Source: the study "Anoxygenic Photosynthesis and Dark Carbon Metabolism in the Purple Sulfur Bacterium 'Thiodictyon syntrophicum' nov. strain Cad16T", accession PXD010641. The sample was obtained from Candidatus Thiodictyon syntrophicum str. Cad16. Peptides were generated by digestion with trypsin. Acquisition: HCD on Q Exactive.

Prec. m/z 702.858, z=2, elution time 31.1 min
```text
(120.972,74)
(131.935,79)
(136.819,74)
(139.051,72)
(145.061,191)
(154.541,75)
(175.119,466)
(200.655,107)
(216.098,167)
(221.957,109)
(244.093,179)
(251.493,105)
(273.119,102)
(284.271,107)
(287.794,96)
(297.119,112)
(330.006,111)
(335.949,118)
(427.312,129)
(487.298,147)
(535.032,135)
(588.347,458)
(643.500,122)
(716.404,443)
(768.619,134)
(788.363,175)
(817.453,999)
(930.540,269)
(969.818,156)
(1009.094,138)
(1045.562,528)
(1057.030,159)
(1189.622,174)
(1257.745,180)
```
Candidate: SGAGSDLTQTQAIR, probability 0.99
Mods: none
Calculated mass: 1403.7005 Da
Share of listed intensity explained: 59%
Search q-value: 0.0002
Organism: Candidatus Thiodictyon
Residues the ladder does not order: S1-G2, Q11-I13
Peaks accounted for: y1 175.119, y4 487.298, y5 588.347, y6 716.404, y7 817.453, y8 930.540, y9 1045.562, y11 1189.622, b2 145.061, b3 216.098, b4 273.119